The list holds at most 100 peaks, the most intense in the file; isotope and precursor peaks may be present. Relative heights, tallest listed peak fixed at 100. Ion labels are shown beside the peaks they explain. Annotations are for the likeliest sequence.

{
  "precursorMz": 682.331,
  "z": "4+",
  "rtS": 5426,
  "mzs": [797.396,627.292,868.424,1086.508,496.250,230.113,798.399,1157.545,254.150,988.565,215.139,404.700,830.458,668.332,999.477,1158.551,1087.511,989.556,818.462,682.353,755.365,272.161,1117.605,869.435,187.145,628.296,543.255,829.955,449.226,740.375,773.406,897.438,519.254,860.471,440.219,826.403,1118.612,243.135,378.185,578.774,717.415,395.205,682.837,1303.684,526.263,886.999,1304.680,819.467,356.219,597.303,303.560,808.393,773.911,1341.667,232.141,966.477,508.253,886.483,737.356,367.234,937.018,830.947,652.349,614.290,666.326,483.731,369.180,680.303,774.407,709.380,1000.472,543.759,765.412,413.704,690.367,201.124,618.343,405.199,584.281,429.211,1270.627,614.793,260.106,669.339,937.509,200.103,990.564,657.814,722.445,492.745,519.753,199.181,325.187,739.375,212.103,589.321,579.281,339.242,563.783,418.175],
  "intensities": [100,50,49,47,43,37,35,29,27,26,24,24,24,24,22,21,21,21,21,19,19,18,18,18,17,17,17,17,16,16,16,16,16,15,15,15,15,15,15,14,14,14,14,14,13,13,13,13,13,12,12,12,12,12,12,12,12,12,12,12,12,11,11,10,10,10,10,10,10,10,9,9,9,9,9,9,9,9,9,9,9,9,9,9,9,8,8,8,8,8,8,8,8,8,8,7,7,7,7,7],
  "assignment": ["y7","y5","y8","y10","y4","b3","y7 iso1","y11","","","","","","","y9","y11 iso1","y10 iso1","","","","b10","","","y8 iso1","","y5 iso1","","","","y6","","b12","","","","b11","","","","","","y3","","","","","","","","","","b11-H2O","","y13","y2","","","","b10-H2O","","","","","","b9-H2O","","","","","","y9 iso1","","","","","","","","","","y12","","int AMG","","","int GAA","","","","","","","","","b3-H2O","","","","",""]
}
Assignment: SAAPGGGSVAAASAAMGAALASMAGLMTYGR (very high)
Modifications: none; Bonds covered: 16 of 30; Observed mass: 2725.295 Da
Looks chimeric with: GLTLIELWEGLTVDDIKK/3 at m/z 681.72, with 272.161 b3, 618.343 y5, 717.415 y6, 818.462 y7, 988.565 y9, 1117.605 y10, 1303.684 y11

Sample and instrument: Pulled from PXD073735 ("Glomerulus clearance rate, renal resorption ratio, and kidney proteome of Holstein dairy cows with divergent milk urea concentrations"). The material is from Bos taurus. Sample conditions: strain: German Holstein; material: kidney cortex and medulla; medium: total mixed ration, 15% crude protein. The digesting enzyme was trypsin. Measurements were performed with Q Exactive HF as the instrument.